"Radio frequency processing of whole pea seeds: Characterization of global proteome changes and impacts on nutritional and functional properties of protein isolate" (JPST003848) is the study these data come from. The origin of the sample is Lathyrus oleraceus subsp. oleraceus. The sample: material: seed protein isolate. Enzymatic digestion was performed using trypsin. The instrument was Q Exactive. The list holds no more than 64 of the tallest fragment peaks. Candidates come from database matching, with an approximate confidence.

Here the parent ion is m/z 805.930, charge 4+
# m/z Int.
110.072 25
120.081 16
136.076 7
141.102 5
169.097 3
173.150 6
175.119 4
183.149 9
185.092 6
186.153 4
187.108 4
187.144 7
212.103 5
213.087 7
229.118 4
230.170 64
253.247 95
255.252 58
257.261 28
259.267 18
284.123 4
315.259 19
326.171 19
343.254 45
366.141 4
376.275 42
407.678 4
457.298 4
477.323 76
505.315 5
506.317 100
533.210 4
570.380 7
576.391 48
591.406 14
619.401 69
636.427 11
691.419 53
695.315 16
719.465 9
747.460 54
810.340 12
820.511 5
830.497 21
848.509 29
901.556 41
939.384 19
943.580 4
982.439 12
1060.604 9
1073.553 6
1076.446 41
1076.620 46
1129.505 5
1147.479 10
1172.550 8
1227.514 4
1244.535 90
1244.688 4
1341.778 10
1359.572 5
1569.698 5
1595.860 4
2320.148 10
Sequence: [+229.1629]-LYIQTIDPAHEDRFEFDPLDVTK[+229.1629]
Confidence in the match: 0.99
Molecular formula: C142[13C]8H228N32[15N]2O44 | Monoisotopic mass: 3219.6858 Da | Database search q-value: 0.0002 | Order not shown by the fragments: I6-D7, P8-D12, R13-D17, P18-L19
Peak identities: {"506.32": "b2", "477.32": "y2", "619.40": "b3", "230.17": "tag ion", "747.46": "b4", "691.42": "y4", "576.39": "y3", "1076.62": "b7", "343.25": "b1", "376.28": "y1", "901.56": "y6", "848.51": "b5", "110.07": "H immonium", "830.50": "b5-H2O", "326.17": "internal-IDP", "315.26": "a1", "120.08": "F immonium", "591.41": "a3", "2320.15": "b17", "719.47": "a4", "136.08": "Y immonium", "213.09": "internal-DP", "185.09": "internal-DP-CO", "141.10": "internal-PA-CO", "820.51": "a5", "943.58": "b6-H2O", "229.12": "internal-ID", "284.12": "internal-DPA", "1595.86": "y11", "169.10": "internal-PA"}